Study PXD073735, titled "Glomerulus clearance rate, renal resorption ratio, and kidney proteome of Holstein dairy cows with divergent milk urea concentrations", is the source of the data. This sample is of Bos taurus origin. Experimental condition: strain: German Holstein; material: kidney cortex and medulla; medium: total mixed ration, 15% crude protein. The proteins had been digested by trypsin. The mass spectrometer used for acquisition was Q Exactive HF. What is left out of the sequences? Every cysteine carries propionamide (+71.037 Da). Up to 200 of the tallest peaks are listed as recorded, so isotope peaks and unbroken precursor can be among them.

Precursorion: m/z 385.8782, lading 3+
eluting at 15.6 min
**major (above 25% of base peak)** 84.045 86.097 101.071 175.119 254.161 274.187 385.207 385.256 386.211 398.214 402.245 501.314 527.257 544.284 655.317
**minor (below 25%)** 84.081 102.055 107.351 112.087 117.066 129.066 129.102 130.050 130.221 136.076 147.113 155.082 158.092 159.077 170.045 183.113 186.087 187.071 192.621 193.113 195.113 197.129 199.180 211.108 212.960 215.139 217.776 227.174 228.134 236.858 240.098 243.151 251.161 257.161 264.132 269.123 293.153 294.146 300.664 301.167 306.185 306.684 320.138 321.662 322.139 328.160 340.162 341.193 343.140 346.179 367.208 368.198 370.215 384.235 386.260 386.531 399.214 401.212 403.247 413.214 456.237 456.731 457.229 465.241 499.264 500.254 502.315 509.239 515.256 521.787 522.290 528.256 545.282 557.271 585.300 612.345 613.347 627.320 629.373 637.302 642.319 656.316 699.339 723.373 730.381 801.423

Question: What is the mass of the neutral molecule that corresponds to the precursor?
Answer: Result 1154.613 Da; calc: (m/z − 1.00728) × 3.

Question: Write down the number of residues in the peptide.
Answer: Its length is 10 residues.

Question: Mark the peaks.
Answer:
  84.045 E-18 immonium
  101.071 Q immonium
  102.055 E immonium
  112.087 R-17 immonium
  158.092 y1-17
  159.077 int GE-28
  175.119 y1
  187.071 int GE
  193.113 y3-17^2+
  228.134 int QV
  251.161 y4^2+
  254.161 b2
  257.161 y2-17
  264.132 b5^2+
  274.187 y2
  328.160 b6^2+
  341.193 b3
  384.235 y3-18
  398.214 b4
  399.214 b4 iso1
  402.245 y3
  403.247 y3 iso1
  499.264 a5
  501.314 y4
  502.315 y4 iso1
  527.257 b5
  528.256 b5 iso1
  612.345 y5-17
  613.347 y5-17 iso1
  627.320 a6
  629.373 y5
  637.302 b6-18
  655.317 b6
  656.316 b6 iso1

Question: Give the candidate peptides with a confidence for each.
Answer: RPSGEQVQVR
Probability: 0.99